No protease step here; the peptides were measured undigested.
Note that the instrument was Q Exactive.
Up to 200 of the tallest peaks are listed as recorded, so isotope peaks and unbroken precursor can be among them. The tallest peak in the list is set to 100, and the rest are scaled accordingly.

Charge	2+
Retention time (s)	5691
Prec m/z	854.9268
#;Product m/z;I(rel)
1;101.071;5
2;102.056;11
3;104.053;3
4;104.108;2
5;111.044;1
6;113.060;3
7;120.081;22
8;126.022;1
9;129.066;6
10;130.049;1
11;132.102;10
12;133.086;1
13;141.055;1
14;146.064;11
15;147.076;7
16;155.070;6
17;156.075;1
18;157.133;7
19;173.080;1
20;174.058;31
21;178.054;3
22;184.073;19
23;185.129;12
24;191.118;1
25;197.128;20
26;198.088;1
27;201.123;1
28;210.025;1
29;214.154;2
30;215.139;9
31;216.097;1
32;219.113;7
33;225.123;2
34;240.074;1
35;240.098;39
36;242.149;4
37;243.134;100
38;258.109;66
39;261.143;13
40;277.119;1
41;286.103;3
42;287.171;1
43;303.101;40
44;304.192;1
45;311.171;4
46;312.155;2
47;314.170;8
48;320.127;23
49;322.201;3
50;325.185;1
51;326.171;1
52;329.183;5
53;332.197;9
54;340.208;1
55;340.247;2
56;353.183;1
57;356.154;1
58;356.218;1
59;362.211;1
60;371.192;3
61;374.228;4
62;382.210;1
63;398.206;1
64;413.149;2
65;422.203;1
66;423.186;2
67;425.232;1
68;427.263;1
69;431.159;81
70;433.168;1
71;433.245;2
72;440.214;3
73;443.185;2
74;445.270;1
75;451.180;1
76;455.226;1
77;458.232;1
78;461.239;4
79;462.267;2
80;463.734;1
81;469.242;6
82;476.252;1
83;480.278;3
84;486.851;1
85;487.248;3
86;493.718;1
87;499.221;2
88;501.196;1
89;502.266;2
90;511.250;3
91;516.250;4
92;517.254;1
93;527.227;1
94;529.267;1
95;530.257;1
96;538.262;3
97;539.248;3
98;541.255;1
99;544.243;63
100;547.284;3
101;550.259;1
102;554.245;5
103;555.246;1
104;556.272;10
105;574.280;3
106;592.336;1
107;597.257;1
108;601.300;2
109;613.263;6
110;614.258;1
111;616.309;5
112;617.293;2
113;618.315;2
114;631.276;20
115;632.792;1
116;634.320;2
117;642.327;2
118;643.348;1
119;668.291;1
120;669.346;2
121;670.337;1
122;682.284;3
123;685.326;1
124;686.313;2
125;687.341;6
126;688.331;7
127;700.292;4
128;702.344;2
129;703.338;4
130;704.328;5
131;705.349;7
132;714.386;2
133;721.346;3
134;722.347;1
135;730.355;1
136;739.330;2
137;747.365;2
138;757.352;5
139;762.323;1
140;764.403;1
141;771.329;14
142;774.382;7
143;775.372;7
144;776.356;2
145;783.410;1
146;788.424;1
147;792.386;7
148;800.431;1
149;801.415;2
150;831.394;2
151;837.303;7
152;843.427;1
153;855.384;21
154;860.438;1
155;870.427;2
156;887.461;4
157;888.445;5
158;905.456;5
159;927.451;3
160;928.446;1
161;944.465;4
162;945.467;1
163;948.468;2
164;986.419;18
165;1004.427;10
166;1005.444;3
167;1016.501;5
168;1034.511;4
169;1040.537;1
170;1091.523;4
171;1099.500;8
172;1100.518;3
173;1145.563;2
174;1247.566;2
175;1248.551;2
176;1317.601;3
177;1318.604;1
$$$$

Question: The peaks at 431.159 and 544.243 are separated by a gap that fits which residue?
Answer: The observed gap, 113.084, agrees with the residue mass of leucine or isoleucine (L/I), 113.084.

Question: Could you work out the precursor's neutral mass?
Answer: The expression (m/z − 1.00728) × 2 evaluates to 1707.839 Da.

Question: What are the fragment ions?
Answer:
y2-H2O 243.134
b3 431.159
int(EQ) 258.109
b4 544.243
b2 303.101
int(EQ-H2O) 240.098
b1 174.058
immonium F 120.081
int(TL-H2O) 197.128
b5 631.276
b9-H2O 986.419
b7-H2O 771.329
y2 261.143
int(AL) 185.129
a1 146.064
immonium E 102.056
y1 132.102
b9 1004.427
int(TL) 215.139
int(LFA) 332.197
b10-H2O 1099.500
int(ALE) 314.170
int(AL-CO) 157.133
int(FA) 219.113
b5-H2O 613.263
int(QLS) 329.183
immonium Q 101.071
b6-H2O 700.292
int(QLS-H2O) 311.171
int(FALE) 461.239
y3 374.228
int(QL) 242.149
a4 516.250
int(EQL) 371.192
immonium M 104.053
b3-H2O 413.149
int(TLFA) 433.245
b11-NH3 1247.566
int(QL-CO) 214.154
y5 592.336
int(NTLF) 476.252
int(FA-CO) 191.118
int(NT) 216.097
y3-H2O 356.218
y4 445.270
int(LS) 201.123
int(EQL-H2O) 353.183
int(NT-H2O) 198.088
a4 isotope 517.254

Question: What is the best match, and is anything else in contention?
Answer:
- (+42.01)-MEQLSSANTLFALEL [99%]